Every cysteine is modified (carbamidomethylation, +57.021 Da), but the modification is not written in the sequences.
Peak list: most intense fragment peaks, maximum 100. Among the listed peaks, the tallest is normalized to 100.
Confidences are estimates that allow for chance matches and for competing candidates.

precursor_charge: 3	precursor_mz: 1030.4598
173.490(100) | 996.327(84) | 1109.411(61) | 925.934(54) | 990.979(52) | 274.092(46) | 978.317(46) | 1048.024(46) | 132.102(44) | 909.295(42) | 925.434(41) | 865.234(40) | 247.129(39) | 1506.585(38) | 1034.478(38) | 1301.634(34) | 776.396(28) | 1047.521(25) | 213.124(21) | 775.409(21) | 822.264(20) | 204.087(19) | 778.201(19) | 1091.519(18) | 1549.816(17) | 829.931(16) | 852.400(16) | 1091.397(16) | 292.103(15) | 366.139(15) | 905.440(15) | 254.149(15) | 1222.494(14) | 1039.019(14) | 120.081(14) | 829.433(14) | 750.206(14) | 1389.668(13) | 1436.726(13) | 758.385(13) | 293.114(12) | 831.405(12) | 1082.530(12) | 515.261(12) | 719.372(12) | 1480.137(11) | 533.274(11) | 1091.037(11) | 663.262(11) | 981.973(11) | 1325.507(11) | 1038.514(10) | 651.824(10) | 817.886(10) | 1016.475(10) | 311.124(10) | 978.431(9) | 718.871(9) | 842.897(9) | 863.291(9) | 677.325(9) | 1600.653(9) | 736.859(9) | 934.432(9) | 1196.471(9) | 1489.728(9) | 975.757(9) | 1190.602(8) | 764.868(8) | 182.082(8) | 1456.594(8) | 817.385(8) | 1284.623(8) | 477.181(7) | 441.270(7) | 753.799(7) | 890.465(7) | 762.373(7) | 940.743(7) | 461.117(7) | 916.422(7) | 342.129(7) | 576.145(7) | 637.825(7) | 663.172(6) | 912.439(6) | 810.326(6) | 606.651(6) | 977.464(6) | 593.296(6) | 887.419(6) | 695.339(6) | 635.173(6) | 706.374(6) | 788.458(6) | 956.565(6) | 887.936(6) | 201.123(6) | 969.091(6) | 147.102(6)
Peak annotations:
120.081	Imm-F
132.102	y1
247.129	y2
254.149	b3-H2O
461.117	internal DDDD
477.181	y4
515.261	b6-H2O
533.274	b6
677.325	b8
758.385	b9-H2O
776.396	b9
822.264	y7
887.419	b10-H2O
905.440	b10
909.295	y8
978.317	y9-H2O
996.327	y9
1016.475	b11-H2O
1034.478	b11
1091.397	y10-H2O
1109.411	y10
1222.494	y11
1301.634	b14
1456.594	y13
1489.728	b16
1600.653	y15
Candidates, best first:
1. GTLGGFGSVEEGPLSTGSSFILSSDDDDDDI, 99%
Formula: C130H197N31O56 | Precursor mass error: +1.8 ppm | Share of listed intensity explained: 36% | Backbone bonds with an ion: 16 of 30 | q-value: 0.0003 | Neutral mass: 3088.358 Da | Residues whose order the peaks leave open: G1-F6, G7-S8, G12-L14, S15-T16, G17-S18, S19-F20

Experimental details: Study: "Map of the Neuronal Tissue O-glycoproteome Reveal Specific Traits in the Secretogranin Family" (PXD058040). The sample comes from Homo sapiens. Proteins were digested with trypsin. Fragmentation: HCD; instrument: Orbitrap Fusion.